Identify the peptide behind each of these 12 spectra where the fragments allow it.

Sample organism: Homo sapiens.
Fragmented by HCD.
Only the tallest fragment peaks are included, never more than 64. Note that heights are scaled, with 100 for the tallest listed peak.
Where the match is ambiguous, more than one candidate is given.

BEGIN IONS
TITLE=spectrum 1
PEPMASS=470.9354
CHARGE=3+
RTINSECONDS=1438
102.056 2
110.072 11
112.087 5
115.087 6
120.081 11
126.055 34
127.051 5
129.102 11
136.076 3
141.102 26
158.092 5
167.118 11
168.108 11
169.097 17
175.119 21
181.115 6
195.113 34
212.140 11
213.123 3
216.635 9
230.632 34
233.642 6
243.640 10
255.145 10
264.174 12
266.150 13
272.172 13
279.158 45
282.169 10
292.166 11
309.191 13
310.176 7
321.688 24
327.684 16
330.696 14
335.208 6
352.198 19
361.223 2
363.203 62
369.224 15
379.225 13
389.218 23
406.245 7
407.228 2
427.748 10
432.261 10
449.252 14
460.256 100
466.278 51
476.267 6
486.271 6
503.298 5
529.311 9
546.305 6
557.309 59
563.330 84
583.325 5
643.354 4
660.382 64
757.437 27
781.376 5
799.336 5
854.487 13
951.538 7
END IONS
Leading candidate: PAPPPPPPPPPPPR (very high)
Modifications: none
Elemental formula: C69H103N17O15
Bonds covered: 12 of 13
Measured neutral mass: 1409.784 Da
Residues whose order the peaks leave open: P1-A2
Fragment assignments:
* 175.119 = y1
* 272.172 = y2
* 369.224 = y3
* 466.278 = y4
* 233.642 = y4^2
* 563.330 = y5
* 282.169 = y5^2
* 660.382 = y6
* 330.696 = y6^2
* 757.437 = y7
* 379.225 = y7^2
* 854.487 = y8
* 427.748 = y8^2
* 951.538 = y9
* 169.097 = b2
* 266.150 = b3
* 363.203 = b4
* 460.256 = b5
* 557.309 = b6
* 158.092 = y1-NH3
* 255.145 = y2-NH3
* 352.198 = y3-NH3
* 449.252 = y4-NH3
* 546.305 = y5-NH3
* 643.354 = y6-NH3
* 141.102 = a2
* 335.208 = a4
* 432.261 = a5
* 529.311 = a6
* 167.118 = internal PP-CO
* 195.113 = internal PP
* 292.166 = internal PPP
* 389.218 = internal PPPP
* 486.271 = internal PPPPP
* 583.325 = internal PPPPPP
* 112.087 = immonium R-NH3

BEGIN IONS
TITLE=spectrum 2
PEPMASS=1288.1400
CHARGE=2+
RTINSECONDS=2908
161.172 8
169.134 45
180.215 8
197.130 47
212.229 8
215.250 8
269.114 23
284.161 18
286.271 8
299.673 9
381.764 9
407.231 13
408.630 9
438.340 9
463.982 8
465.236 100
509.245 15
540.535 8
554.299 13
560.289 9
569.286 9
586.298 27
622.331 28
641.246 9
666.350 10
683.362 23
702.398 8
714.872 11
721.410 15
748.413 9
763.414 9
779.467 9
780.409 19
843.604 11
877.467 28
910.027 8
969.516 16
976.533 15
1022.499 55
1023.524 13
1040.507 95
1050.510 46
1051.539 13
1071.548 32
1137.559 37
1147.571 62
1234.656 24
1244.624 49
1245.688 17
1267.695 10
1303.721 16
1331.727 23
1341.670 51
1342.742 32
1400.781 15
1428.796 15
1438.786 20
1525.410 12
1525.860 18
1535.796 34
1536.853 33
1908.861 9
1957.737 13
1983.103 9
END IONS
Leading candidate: EELHLVM[+15.9949]TAPPPPPPPVYEPVSY (high)
Modifications: oxidation on M7
Elemental formula: C121H179N25O35S
Bonds covered: 10 of 22
Protein match: Ezrin (EZR, P15311)
Residues: 461-483
Measured neutral mass: 2574.265 Da
Residues whose order the peaks leave open: E1-H4, V6-A9, P15-E19, P20-V21, S22-Y23
Fragment assignments:
* 269.114 = y2
* 465.236 = y4
* 1050.510 = y9
* 1147.571 = y10
* 1244.624 = y11
* 1341.670 = y12
* 1535.796 = y14
* 509.245 = b4
* 622.331 = b5
* 1040.507 = b9
* 1137.559 = b10
* 666.350 = b12^2
* 714.872 = b13^2
* 1022.499 = b9-H2O
* 169.134 = internal PV-CO
* 197.130 = internal PV
* 284.161 = internal PVS
* 554.299 = internal PPPVY

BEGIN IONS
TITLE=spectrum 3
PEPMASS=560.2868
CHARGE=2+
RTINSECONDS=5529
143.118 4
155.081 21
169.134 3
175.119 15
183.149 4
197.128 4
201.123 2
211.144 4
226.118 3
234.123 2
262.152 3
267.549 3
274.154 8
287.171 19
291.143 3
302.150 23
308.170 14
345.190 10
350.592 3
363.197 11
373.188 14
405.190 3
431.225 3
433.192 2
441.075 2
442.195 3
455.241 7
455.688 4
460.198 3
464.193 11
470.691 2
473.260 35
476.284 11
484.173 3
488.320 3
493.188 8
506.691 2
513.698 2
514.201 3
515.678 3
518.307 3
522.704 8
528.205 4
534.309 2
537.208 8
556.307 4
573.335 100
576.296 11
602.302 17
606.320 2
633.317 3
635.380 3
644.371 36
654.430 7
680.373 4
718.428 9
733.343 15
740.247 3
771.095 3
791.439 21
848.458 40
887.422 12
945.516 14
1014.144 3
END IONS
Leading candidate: [+43.0058]-MPGFAPLTSR (very high)
Modifications: carbamylation on the N-terminus
Elemental formula: C49H78N14O14S
Bonds covered: 9 of 9
Measured neutral mass: 1118.559 Da
Residues whose order the peaks leave open: none
Fragment assignments:
* 175.119 = y1
* 262.152 = y2
* 363.197 = y3
* 476.284 = y4
* 573.335 = y5
* 287.171 = y5^2
* 644.371 = y6
* 791.439 = y7
* 848.458 = y8
* 945.516 = y9
* 473.260 = y9^2
* 345.190 = y3-H2O
* 556.307 = y5-NH3
* 155.081 = internal PG
* 183.149 = internal PL-CO
* 211.144 = internal PL
* 302.150 = internal PGF
* 373.188 = internal PGFA

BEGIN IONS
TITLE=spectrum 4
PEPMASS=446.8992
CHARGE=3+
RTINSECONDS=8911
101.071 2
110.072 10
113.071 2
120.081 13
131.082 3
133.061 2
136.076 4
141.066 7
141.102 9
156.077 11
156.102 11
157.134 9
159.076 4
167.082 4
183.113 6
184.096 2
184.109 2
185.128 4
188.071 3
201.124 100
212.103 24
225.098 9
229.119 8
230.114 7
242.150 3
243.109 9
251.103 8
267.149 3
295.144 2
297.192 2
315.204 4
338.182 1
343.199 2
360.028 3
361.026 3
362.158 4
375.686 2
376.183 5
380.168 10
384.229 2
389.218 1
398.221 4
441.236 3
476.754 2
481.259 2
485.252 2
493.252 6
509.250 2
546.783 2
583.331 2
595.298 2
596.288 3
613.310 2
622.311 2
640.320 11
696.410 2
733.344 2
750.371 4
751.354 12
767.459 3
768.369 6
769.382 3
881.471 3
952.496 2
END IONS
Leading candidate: DIGTAIQFLHSH (very high)
Modifications: none
Elemental formula: C60H91N17O18
Bonds covered: 8 of 11
Protein match: MAP kinase-activated protein kinase 3 (MAPKAPK3, Q16644)
Residues: 149-160
Measured neutral mass: 1337.676 Da
Residues whose order the peaks leave open: D1-I2, G3-T4, I6-Q7
Fragment assignments:
* 156.077 = y1
* 243.109 = y2
* 380.168 = y3
* 493.252 = y4
* 640.320 = y5
* 881.471 = y7
* 441.236 = y7^2
* 952.496 = y8
* 476.754 = y8^2
* 229.119 = b2
* 225.098 = y2-H2O
* 362.158 = y3-H2O
* 622.311 = y5-H2O
* 750.371 = y6-H2O
* 751.354 = y6-NH3
* 375.686 = y6-H2O^2
* 376.183 = y6-NH3^2
* 546.783 = y10-H2O^2
* 201.124 = a2
* 131.082 = internal GT-CO
* 141.066 = internal GT-H2O
* 157.134 = internal AI-CO
* 159.076 = internal GT
* 185.128 = internal AI
* 212.103 = internal GTA-H2O
* 230.114 = internal GTA
* 242.150 = internal IQ
* 338.182 = internal LHS
* 343.199 = internal IGTA
* 389.218 = internal IQF
* 398.221 = internal FLH
* 485.252 = internal FLHS
* 101.071 = immonium Q
* 110.072 = immonium H
* 120.081 = immonium F

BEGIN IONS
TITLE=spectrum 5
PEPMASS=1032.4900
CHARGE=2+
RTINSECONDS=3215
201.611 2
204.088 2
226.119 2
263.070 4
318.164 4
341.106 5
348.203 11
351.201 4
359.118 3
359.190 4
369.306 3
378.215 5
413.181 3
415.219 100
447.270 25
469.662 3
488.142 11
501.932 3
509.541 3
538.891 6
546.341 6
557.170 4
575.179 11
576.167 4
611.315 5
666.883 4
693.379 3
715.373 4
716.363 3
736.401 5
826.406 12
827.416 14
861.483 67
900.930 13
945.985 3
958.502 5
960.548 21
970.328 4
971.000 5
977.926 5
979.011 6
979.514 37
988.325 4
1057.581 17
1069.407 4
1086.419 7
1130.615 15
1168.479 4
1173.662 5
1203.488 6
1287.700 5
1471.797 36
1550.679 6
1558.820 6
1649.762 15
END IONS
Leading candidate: ENDM[+15.9949]SPSNNVVPIHVPPTT (very high)
Modifications: oxidation on M4
Elemental formula: C87H138N24O32S
Bonds covered: 10 of 18
Protein match: Ras-related protein Rab-11A (RAB11A, P62491)
Residues: 186-204
Measured neutral mass: 2062.965 Da
Residues whose order the peaks leave open: E1-D3, P6-S7, N9-V10, P12-H14, P17-T19
Fragment assignments:
* 318.164 = y3
* 415.219 = y4
* 861.483 = y8
* 960.548 = y9
* 1173.662 = y11
* 1287.700 = y12
* 1471.797 = y14
* 736.401 = y14^2
* 1558.820 = y15
* 359.118 = b3
* 1203.488 = b11
* 1550.679 = b14
* 1649.762 = b15
* 341.106 = b3-H2O
* 488.142 = b4-H2O
* 575.179 = b5-H2O
* 576.167 = b5-NH3
* 988.325 = b9-NH3
* 1086.419 = b10-H2O
* 263.070 = internal DM[+15.9949]
* 348.203 = internal PIH
* 413.181 = internal PSNN
* 447.270 = internal VPIH
* 611.315 = internal PSNNVV

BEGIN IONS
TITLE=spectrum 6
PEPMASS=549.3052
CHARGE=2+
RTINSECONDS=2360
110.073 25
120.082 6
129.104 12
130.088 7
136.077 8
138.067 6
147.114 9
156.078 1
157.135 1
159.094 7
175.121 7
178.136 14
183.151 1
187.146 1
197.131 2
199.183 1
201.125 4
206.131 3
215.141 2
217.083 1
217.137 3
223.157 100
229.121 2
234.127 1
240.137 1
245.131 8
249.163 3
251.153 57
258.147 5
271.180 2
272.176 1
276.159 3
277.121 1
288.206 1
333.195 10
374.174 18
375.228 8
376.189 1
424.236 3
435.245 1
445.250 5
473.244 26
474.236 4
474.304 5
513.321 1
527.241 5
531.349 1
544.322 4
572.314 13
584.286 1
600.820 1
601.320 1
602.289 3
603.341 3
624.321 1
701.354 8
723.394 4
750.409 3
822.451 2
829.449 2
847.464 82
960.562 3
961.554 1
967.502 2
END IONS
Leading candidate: HIPFEVVEK (very high)
Modifications: none
Elemental formula: C52H80N12O14
Bonds covered: 7 of 8
Protein match: Zinc finger SWIM domain-containing protein 8 (ZSWIM8, A7E2V4)
Residues: 87-95
Measured neutral mass: 1096.596 Da
Residues whose order the peaks leave open: H1-I2
Fragment assignments:
* 147.114 = y1
* 276.159 = y2
* 375.228 = y3
* 603.341 = y5
* 750.409 = y6
* 847.464 = y7
* 424.236 = y7^2
* 251.153 = b2
* 624.321 = b5
* 723.394 = b6
* 822.451 = b7
* 129.104 = y1-H2O
* 130.088 = y1-NH3
* 258.147 = y2-H2O
* 829.449 = y7-H2O
* 223.157 = a2
* 201.125 = internal EV-CO
* 217.137 = internal PF-CO
* 229.121 = internal EV
* 245.131 = internal PF
* 277.121 = internal FE
* 374.174 = internal PFE
* 376.189 = internal FEV
* 473.244 = internal PFEV
* 572.314 = internal PFEVV
* 701.354 = internal PFEVVE
* 110.073 = immonium H
* 120.082 = immonium F

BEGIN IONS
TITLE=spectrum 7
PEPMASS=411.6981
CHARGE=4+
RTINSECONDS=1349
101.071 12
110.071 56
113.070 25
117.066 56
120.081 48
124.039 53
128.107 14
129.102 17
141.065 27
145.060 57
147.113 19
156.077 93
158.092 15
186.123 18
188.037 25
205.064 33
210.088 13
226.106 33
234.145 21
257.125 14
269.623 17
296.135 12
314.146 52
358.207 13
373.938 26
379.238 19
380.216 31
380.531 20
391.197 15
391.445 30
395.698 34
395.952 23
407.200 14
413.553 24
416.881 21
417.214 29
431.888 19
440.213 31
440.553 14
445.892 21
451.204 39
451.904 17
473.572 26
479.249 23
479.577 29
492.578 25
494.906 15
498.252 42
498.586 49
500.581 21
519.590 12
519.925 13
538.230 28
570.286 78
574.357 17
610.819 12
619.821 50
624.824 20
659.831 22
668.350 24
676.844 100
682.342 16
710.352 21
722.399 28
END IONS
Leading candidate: SGM[+15.9949]NVARLNFSHGTH (very high)
Modifications: oxidation on M3
Elemental formula: C68H106N24O22S
Bonds covered: 10 of 14
Protein match: Pyruvate kinase PKM (PKM, P14618)
Residues: 67-81
Measured neutral mass: 1642.763 Da
Residues whose order the peaks leave open: A6-F10
Fragment assignments:
* 156.077 = y1
* 257.125 = y2
* 314.146 = y3
* 451.204 = y4
* 226.106 = y4^2
* 538.230 = y5
* 269.623 = y5^2
* 570.286 = y10^2
* 380.531 = y10^3
* 619.821 = y11^2
* 413.553 = y11^3
* 676.844 = y12^2
* 500.581 = y13^3
* 519.590 = y14^3
* 145.060 = b2
* 296.135 = y3-H2O
* 610.819 = y11-H2O^2
* 668.350 = b7-CH4SO
* 117.066 = a2
* 395.698 = p-CH4SO^4
* 407.200 = p-H2O^4
* 205.064 = internal GM[+15.9949]
* 110.071 = immonium H
* 120.081 = immonium F
* 395.952 = p-CH4SO^4 M+1
* 519.925 = y14^3 M+1

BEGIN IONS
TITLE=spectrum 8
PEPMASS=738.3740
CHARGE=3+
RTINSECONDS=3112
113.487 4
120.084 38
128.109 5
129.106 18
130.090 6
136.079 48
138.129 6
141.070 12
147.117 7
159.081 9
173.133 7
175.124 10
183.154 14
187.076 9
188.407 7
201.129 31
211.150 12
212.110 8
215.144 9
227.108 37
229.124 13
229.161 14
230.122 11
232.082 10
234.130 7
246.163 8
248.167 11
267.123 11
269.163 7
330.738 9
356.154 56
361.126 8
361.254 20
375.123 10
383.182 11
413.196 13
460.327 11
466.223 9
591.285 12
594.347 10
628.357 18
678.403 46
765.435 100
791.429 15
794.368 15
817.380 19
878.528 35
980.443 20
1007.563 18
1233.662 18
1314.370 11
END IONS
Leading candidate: [+42.0106]-KGENKAFYPEEISSMVLTK (low); alternatively KGENKAFYPEEISSMVLTK[+42.0106] (very low)
The doubt is over which residue is modified.
Measured neutral mass: 2212.100 Da
Fragment assignments for the first candidate:
* 1007.563 = y9
* 1233.662 = y11
* 227.108 = b4-H2O^2

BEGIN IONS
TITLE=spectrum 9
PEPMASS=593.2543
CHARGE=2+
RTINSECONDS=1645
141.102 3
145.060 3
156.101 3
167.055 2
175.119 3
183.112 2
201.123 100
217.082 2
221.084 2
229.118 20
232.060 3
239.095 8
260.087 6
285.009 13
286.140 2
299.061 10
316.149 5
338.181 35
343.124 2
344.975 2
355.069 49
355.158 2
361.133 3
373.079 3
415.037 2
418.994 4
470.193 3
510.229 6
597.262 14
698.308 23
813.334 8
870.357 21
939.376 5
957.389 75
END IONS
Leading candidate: DISGDTSGDYR (very high)
Modifications: none
Elemental formula: C47H72N14O22
Bonds covered: 8 of 10
Protein match: Annexin A11 (ANXA11, P50995)
Residues: 484-494
Measured neutral mass: 1184.494 Da
Residues whose order the peaks leave open: D1-I2, G8-D9
Fragment assignments:
* 175.119 = y1
* 338.181 = y2
* 510.229 = y4
* 597.262 = y5
* 698.308 = y6
* 813.334 = y7
* 870.357 = y8
* 957.389 = y9
* 229.118 = b2
* 316.149 = b3
* 939.376 = y9-H2O
* 355.158 = b4-H2O
* 201.123 = a2
* 145.060 = internal SG
* 217.082 = internal DT
* 260.087 = internal SGD
* 361.133 = internal SGDT

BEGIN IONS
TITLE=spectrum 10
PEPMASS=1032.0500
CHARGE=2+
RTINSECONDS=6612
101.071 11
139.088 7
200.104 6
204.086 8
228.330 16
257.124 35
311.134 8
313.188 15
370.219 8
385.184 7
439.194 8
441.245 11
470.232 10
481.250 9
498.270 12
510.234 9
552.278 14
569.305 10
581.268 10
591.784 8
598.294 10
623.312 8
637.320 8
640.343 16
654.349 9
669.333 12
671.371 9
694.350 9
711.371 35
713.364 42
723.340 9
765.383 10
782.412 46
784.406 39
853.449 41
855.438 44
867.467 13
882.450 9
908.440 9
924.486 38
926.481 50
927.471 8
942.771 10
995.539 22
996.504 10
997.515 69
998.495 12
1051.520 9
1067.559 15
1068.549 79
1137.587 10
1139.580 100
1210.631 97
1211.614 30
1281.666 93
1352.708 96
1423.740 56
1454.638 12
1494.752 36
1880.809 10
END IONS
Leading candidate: AQRAAAAAAAAAAAAASVGGTIPGP (very high)
Modifications: none
Elemental formula: C87H147N29O29
Bonds covered: 14 of 24
Protein match: Putative Polycomb group protein ASXL2 (ASXL2, Q76L83)
Residues: 669-693
Measured neutral mass: 2062.085 Da
Residues whose order the peaks leave open: R3-A5, S17-P25
Fragment assignments:
* 784.406 = y9
* 855.438 = y10
* 926.481 = y11
* 997.515 = y12
* 1068.549 = y13
* 1139.580 = y14
* 1210.631 = y15
* 1281.666 = y16
* 1352.708 = y17
* 1423.740 = y18
* 1494.752 = y19
* 996.504 = y24^2
* 200.104 = b2
* 498.270 = b5
* 569.305 = b6
* 640.343 = b7
* 711.371 = b8
* 782.412 = b9
* 853.449 = b10
* 924.486 = b11
* 995.539 = b12
* 1137.587 = b14
* 481.250 = b5-NH3
* 552.278 = b6-NH3
* 623.312 = b7-NH3
* 694.350 = b8-NH3
* 765.383 = b9-NH3
* 101.071 = immonium Q

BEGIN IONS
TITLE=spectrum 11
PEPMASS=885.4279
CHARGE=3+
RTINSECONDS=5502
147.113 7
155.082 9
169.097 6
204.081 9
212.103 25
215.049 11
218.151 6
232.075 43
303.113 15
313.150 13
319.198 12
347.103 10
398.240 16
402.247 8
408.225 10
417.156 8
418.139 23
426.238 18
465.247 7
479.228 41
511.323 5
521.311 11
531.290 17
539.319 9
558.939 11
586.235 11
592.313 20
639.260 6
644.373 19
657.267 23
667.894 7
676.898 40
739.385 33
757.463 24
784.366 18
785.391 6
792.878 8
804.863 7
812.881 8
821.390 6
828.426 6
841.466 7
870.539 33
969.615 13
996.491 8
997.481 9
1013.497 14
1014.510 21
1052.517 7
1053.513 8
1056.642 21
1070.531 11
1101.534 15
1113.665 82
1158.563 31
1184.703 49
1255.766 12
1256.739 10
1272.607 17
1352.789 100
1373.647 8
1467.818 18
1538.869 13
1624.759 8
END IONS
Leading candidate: TGPGILSMANAGPNTNGSQFFIC[+57.0215]TAK (very high)
Modifications: carbamidomethylation on C23
Elemental formula: C114H180N32O37S2
Bonds covered: 17 of 25
Protein match: Peptidyl-prolyl cis-trans isomerase A (PPIA, P62937)
Residues: 93-118
Measured neutral mass: 2653.262 Da
Residues whose order the peaks leave open: T1-G4, S7-A9, N10-A11, P13-N14, Q19-F20
Fragment assignments:
* 147.113 = y1
* 218.151 = y2
* 319.198 = y3
* 479.228 = y4
* 592.313 = y5
* 739.385 = y6
* 1014.510 = y8
* 1101.534 = y9
* 1158.563 = y10
* 1272.607 = y11
* 1373.647 = y12
* 792.878 = y14^2
* 821.390 = y15^2
* 313.150 = b4
* 426.238 = b5
* 539.319 = b6
* 828.426 = b9
* 1070.531 = b12
* 997.481 = y8-NH3
* 784.366 = y14-NH3^2
* 812.881 = y15-NH3^2
* 408.225 = b5-H2O
* 521.311 = b6-H2O
* 996.491 = b11-NH3
* 1052.517 = b12-H2O
* 1053.513 = b12-NH3
* 398.240 = a5
* 511.323 = a6
* 212.103 = internal GPG

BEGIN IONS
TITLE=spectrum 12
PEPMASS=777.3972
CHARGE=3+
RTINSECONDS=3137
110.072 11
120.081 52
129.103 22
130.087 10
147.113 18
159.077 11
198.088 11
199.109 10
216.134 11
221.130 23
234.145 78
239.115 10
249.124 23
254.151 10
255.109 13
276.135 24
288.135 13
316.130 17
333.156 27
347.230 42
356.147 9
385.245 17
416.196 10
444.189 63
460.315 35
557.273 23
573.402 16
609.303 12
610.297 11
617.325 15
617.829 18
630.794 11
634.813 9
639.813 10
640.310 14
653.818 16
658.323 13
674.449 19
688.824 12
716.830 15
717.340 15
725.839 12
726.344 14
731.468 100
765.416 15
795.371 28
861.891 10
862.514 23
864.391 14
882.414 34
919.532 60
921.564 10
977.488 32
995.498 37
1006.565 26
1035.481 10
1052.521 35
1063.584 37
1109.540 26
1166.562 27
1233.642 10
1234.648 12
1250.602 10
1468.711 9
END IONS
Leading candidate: [-17.0265]-QGFQLTHSLGGGTGSGMGTLLLSK (low); alternatively [-17.0265]-QGFQLTHSLGGGTGSGMGTLLISK (low)
Mass alone cannot separate the I and L versions.
Measured neutral mass: 2329.170 Da
Fragment assignments for the first candidate:
* 147.113 = y1
* 234.145 = y2
* 347.230 = y3
* 460.315 = y4
* 573.402 = y5
* 674.449 = y6
* 731.468 = y7
* 862.514 = y8
* 919.532 = y9
* 1006.565 = y10
* 1063.584 = y11
* 316.130 = b3
* 444.189 = b4
* 557.273 = b5
* 658.323 = b6
* 882.414 = b8
* 995.498 = b9
* 1052.521 = b10
* 1109.540 = b11
* 1166.562 = b12
* 129.103 = y1-H2O
* 130.087 = y1-NH3
* 216.134 = y2-H2O
* 640.310 = b6-H2O
* 977.488 = b9-H2O
* 653.818 = b14-H2O^2
* 725.839 = b16-H2O^2
* 288.135 = a3
* 416.196 = a4
* 159.077 = internal GT
* 239.115 = internal TH
* 276.135 = internal FQ
* 333.156 = internal GFQ
* 385.245 = internal GTLL
* 110.072 = immonium H
* 120.081 = immonium F
* 726.344 = b16-H2O^2 M+1